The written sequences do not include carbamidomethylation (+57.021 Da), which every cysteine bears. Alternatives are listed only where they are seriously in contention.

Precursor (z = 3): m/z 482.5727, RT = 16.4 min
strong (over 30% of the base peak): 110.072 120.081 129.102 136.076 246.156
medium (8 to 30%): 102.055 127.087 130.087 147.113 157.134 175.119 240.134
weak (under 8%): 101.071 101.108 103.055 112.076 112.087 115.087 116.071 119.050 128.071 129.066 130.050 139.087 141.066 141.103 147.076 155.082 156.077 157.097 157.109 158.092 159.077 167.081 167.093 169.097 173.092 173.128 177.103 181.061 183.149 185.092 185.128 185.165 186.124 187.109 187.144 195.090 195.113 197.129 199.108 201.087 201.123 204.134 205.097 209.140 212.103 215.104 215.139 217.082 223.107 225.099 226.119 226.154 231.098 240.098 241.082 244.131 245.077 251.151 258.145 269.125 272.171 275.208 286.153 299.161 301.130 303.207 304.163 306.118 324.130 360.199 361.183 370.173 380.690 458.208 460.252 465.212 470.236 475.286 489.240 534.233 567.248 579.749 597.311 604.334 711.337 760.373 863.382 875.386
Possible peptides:
1) ALKEEDYHVDAR, high
Chemical formula: C62H96N18O22; Precursor error: +1.1 ppm; Share of listed intensity explained: 33%; Precursor neutral mass: 1444.696 Da; Residues whose order the peaks leave open: A1-L2, E4-D6
Assigned peaks: 110.072 is imm(H); 136.076 is imm(Y); 246.156 is y2; 175.119 is y1; 102.055 is imm(E); 157.134 is a2; 158.092 is y1-NH3; 460.252 is y4; 112.087 is imm(R-NH3); 361.183 is y3; 299.161 is y5++; 597.311 is y5; 760.373 is y6; 157.109 is y1-H2O; 101.108 is imm(K); 380.690 is y6++; 567.248 is y9++; 185.128 is b2

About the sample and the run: The protein sample was treated with trypsin for digestion. Fragmentation was done with HCD.